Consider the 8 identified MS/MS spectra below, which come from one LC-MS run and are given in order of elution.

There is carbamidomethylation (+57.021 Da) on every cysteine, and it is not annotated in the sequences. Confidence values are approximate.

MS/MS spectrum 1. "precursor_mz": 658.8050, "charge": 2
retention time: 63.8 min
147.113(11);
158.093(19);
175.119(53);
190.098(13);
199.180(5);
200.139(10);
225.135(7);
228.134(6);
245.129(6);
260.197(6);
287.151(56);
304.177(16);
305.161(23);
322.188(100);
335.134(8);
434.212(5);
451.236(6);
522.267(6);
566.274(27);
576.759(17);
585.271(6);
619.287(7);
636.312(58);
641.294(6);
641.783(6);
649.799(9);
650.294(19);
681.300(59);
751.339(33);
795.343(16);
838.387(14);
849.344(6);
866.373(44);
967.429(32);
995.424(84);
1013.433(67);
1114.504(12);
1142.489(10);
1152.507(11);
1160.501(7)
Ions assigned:
175.119: y1
322.188: y2
451.236: y3
522.267: y4
636.312: y5
751.339: y6
1013.433: y8
585.271: y9^2+
304.177: b2
566.274: b4
681.300: b5
795.343: b6
866.373: b7
995.424: b8
1142.489: b9
158.093: y1-NH3
305.161: y2-NH3
619.287: y5-NH3
1152.507: y9-NH3
576.759: y9-NH3^2+
287.151: b2-NH3
838.387: a7
967.429: a8
1114.504: a9
649.799: precursor-H2O^2+
650.294: precursor-NH3^2+
Assignment: FRFDDNAEFR
Confidence: near certain
Modified residues: none | Elemental formula: C59H81N17O18 | Neutral mass: 1315.595 Da

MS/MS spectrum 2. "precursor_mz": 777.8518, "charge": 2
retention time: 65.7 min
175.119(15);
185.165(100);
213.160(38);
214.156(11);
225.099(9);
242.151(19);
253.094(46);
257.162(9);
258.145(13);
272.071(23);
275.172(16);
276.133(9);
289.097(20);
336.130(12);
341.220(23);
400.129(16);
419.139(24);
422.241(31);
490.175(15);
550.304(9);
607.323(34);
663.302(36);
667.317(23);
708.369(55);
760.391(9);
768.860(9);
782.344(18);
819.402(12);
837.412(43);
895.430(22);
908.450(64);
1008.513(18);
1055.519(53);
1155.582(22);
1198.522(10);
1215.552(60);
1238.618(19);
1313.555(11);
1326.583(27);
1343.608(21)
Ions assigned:
175.119: y1
667.317: y6
782.344: y7
895.430: y8
1008.513: y9
1155.582: y10
253.094: b2
400.129: b3
1238.618: y11-CH4SO
336.130: b3-CH4SO
225.099: a2
Assignment: DHM[+15.9949]FLLDSGGQYR
Confidence: near certain
Modified residues: oxidation on M3 | Elemental formula: C67H99N19O22S | Neutral mass: 1553.689 Da

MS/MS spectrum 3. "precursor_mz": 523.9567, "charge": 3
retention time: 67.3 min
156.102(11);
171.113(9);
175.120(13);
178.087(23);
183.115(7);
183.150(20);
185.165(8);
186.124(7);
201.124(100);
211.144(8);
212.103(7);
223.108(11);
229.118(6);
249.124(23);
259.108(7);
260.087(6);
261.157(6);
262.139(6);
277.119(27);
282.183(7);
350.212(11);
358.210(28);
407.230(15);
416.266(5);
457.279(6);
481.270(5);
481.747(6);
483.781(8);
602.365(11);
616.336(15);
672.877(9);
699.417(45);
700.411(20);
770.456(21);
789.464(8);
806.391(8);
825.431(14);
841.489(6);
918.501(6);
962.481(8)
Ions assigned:
407.230: y3
825.431: y6
962.481: y7
481.747: y7^2+
616.336: y10^2+
672.877: y11^2+
481.270: y12^3+
Assignment: GAPLAVVHFRDPYK
Confidence: very likely
Modified residues: none | Elemental formula: C74H112N20O18 | Neutral mass: 1568.848 Da

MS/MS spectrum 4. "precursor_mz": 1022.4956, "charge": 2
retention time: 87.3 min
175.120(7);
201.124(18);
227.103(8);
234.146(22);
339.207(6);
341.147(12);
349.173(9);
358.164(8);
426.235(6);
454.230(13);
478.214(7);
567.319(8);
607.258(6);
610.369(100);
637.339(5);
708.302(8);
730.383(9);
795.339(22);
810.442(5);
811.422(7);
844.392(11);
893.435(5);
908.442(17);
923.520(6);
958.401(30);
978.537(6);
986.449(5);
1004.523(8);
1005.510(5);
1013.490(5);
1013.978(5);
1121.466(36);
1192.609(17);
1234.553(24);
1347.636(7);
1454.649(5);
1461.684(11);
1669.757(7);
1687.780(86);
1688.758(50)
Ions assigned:
234.146: y2
349.173: y3
478.214: y4
607.258: y5
708.302: y6
795.339: y7
958.401: y8
1121.466: y9
1234.553: y10
1347.636: y11
1461.684: y12
1687.780: y14
844.392: y14^2+
908.442: y15^2+
810.442: b7
923.520: b8
1669.757: y14-H2O
339.207: b3-H2O
201.124: a2
1013.490: precursor-H2O^2+
1013.978: precursor-NH3^2+
227.103: int. PE
341.147: int. PEN
454.230: int. PENL
567.319: int. PENLL
730.383: int. PENLLY
Assignment: DLKPENLLYYSTEEDSK
Confidence: near certain
Modified residues: none | Elemental formula: C90H138N20O34 | Neutral mass: 2042.977 Da

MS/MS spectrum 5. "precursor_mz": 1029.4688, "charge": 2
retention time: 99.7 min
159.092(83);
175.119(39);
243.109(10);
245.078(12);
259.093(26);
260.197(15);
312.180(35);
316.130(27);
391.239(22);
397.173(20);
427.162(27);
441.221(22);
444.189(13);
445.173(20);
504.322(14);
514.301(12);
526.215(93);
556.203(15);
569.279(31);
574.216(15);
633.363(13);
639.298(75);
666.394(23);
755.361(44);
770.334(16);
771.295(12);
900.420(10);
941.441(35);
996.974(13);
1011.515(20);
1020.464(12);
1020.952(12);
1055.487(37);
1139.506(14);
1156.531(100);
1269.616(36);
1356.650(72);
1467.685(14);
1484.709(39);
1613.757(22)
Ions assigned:
175.119: y1
312.180: y2
441.221: y3
569.279: y4
755.361: y5
941.441: y6
1055.487: y7
1156.531: y8
1269.616: y9
1356.650: y10
1484.709: y11
1613.757: y12
900.420: y13^2+
259.093: b2
445.173: b3
574.216: b4
1139.506: y8-NH3
1467.685: y11-NH3
427.162: b3-H2O
556.203: b4-H2O
771.295: b6-H2O
1020.464: precursor-H2O^2+
1020.952: precursor-NH3^2+
316.130: int. EW
444.189: int. WEQ
159.092: imm(W)
Assignment: EEWEQSITNWWQEHR
Confidence: very likely
Modified residues: none | Elemental formula: C92H124N26O29 | Neutral mass: 2056.923 Da

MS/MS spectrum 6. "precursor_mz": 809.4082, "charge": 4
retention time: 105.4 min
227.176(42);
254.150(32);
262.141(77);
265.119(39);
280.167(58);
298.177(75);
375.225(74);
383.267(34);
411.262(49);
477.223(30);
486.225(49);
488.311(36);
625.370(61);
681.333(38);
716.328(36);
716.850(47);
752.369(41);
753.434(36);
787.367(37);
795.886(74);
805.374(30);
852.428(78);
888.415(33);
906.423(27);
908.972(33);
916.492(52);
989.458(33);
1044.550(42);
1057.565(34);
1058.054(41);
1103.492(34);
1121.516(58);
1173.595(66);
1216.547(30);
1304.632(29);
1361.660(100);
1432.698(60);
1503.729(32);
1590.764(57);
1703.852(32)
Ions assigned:
262.141: y2
375.225: y3
488.311: y4
625.370: y5
753.434: y6
916.492: y7
1044.550: y8
1173.595: y9
1304.632: y10
1361.660: y11
681.333: y11^2+
1432.698: y12
716.850: y12^2+
1503.729: y13
752.369: y13^2+
1590.764: y14
795.886: y14^2+
1703.852: y15
852.428: y15^2+
908.972: y16^2+
1057.565: y19^2+
805.374: b7
906.423: b8
1121.516: b10
716.328: b6-H2O
787.367: b7-H2O
888.415: b8-H2O
989.458: b9-H2O
265.119: a2
227.176: int. LI
280.167: int. PSL-H2O
298.177: int. PSL
411.262: int. PSLI
Assignment: EYKPTDATTNPSLILSAAGMEQYQHILDK
Confidence: near certain
Modified residues: none | Elemental formula: C142H224N36O48S | Neutral mass: 3233.604 Da

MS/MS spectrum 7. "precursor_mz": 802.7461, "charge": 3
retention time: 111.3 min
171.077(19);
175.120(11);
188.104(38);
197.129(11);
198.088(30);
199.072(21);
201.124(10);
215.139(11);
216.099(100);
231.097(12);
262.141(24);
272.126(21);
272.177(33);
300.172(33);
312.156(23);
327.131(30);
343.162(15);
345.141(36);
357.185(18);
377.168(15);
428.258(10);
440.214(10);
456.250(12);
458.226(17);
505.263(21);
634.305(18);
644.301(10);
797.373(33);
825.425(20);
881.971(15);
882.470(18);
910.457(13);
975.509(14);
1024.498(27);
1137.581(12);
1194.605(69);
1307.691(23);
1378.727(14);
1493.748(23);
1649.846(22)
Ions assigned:
262.141: y2
377.168: y3
505.263: y4
634.305: y5
797.373: y6
910.457: y7
1024.498: y8
1137.581: y9
1194.605: y10
1307.691: y11
1378.727: y12
1493.748: y13
1649.846: y15
825.425: y15^2+
881.971: y16^2+
216.099: b2
345.141: b3
458.226: b4
644.301: b5
198.088: b2-H2O
199.072: b2-NH3
327.131: b3-H2O
440.214: b4-H2O
188.104: a2
231.097: int. TE
272.126: int. GVD
272.177: int. LW-CO
300.172: int. LW
343.162: int. GVDA
882.470: y16^2+ iso1
Assignment: NTELWLGVDALGLNIYEKDDK
Confidence: near certain
Modified residues: none | Elemental formula: C108H168N26O36 | Neutral mass: 2405.216 Da

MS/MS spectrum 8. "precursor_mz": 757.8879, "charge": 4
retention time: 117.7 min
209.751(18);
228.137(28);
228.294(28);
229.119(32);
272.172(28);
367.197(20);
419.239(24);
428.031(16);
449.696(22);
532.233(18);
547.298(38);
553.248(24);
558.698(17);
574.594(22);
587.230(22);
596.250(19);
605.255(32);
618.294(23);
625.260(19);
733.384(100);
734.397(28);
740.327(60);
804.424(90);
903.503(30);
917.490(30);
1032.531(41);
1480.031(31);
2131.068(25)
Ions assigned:
272.172: y2
419.239: y3
733.384: y5
367.197: y5^2+
804.424: y6
917.490: y7
1032.531: y8
547.298: b5
903.503: b9
228.137: int. IN
229.119: int. ID
Assignment: TAFINSGVLLAEQYGFDGIDLAWQFPR
Confidence: very likely
Modified residues: none | Elemental formula: C142H206N34O40 | Neutral mass: 3027.522 Da

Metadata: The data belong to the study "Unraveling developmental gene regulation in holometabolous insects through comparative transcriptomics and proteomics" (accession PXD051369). The sample analysed here came from Bombyx mori. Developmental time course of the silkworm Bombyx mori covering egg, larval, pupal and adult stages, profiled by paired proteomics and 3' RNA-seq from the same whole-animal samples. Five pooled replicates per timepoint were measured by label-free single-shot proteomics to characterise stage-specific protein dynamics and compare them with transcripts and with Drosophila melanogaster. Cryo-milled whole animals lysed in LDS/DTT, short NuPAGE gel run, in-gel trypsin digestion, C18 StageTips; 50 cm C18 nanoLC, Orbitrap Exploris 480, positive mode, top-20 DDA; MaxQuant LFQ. The sample: material: whole animal; time: pupa, day 3 post-pupation; stage: pupa. The enzyme used for digestion was trypsin. Recorded with HCD fragmentation (instrument: Orbitrap Exploris 480).